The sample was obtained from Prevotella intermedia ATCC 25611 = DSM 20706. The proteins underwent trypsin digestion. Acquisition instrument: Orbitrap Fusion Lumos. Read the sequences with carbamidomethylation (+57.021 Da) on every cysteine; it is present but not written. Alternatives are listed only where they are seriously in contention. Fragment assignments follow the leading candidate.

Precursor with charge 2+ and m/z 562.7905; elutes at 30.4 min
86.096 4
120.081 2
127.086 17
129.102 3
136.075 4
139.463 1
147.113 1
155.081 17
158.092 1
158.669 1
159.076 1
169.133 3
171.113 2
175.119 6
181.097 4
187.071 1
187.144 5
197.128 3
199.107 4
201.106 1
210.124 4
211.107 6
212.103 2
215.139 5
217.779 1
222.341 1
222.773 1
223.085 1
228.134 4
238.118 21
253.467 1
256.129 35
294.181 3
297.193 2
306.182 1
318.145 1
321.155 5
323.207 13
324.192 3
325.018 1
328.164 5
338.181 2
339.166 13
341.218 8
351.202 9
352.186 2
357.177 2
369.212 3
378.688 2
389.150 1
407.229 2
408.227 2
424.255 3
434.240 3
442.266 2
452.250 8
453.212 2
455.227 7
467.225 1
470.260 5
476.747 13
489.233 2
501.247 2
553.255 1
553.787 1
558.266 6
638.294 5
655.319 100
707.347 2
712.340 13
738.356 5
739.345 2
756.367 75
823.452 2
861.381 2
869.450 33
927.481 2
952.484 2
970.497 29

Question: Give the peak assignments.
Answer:
y1 175.12
y2 338.18
y3 501.25
y4 558.27
y5 655.32
y5²⁺ 328.16
y6 756.37
y6²⁺ 378.69
y7 869.45
y8 970.50
b2 155.08
b3 256.13
b4 369.21
b5 470.26
y1-NH3 158.09
y2-NH3 321.16
y5-NH3 638.29
y6-H2O 738.36
y6-NH3 739.35
y8-H2O 952.48
y8-H2O²⁺ 476.75
b3-H2O 238.12
b4-H2O 351.20
b5-H2O 452.25
a2 127.09
a3 228.13
a4 341.22
a5 442.27
p-H2O²⁺ 553.79
int(PT-CO) 171.11
int(PT-H2O) 181.10
int(TI-CO) 187.14
int(TI-H2O) 197.13
int(PT) 199.11
int(TI) 215.14
int(PGY) 318.15
immonium L/I 86.10
immonium Y 136.08

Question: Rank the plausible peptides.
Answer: GPTITPGYYR - 99%

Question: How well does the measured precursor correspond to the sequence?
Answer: The computed m/z is 562.7904; the error is therefore +0.2 ppm.

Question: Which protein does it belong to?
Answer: Long-chain fatty acid--CoA ligase (CTI18_02570, A0A2G8IA38), residues 422 to 431; number of other genes with the same peptide: 12.